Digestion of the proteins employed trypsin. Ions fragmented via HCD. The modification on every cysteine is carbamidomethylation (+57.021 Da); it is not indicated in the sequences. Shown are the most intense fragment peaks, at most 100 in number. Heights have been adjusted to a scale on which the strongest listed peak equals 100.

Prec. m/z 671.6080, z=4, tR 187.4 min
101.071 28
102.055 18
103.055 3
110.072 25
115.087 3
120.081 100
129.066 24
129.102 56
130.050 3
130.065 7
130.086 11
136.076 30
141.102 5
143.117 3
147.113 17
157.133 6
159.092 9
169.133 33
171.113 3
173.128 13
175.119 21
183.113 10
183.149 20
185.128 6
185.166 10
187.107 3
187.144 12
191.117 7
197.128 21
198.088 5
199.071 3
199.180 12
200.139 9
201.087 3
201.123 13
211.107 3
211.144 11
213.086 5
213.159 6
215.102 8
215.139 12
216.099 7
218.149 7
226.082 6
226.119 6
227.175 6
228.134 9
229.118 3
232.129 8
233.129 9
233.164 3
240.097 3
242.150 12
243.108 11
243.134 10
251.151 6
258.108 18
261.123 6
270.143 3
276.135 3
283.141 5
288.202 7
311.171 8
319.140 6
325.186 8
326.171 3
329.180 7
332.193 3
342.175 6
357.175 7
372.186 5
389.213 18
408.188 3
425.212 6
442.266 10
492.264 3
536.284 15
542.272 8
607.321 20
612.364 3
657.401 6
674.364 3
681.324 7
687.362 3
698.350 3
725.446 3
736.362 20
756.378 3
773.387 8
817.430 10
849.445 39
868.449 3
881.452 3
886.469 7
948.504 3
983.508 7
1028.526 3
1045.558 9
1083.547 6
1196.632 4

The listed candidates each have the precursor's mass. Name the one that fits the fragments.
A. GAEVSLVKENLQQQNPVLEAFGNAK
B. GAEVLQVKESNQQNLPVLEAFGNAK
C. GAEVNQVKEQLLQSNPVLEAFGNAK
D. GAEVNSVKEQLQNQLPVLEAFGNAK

Selected: C, GAEVNQVKEQLLQSNPVLEAFGNAK. Number of matched b and y ions: 14 for A, 14 for B, 18 for C and 14 for D.

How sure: firm
Peak assignments: 101.07 [a(2)], 102.06 [E immonium], 120.08 [F immonium], 129.07 [b(2)], 129.10 [y(1)-H2O], 130.09 [y(1)-NH3], 147.11 [y(1)], 200.14 [y(2)-H2O], 201.12 [y(2)-NH3], 218.15 [y(2)], 240.10 [b(3)-H2O], 243.11 [internal GNA], 258.11 [b(3)], 276.14 [internal AFG], 311.17 [internal NPV], 319.14 [internal FGN], 329.18 [a(4)], 332.19 [y(3)], 342.18 [internal VNQ], 357.18 [b(4)], 372.19 [y(4)-NH3], 389.21 [y(4)], 442.27 [internal LLQS], 536.28 [y(5)], 542.27 [b(10)++], 607.32 [y(6)], 681.32 [b(7)-NH3], 698.35 [b(7)], 736.36 [y(7)], 849.45 [y(8)], 868.45 [b(16)++], 948.50 [y(9)], 1028.53 [y(10)-NH3], 1045.56 [y(10)], 1083.55 [b(10)], 1196.63 [b(11)]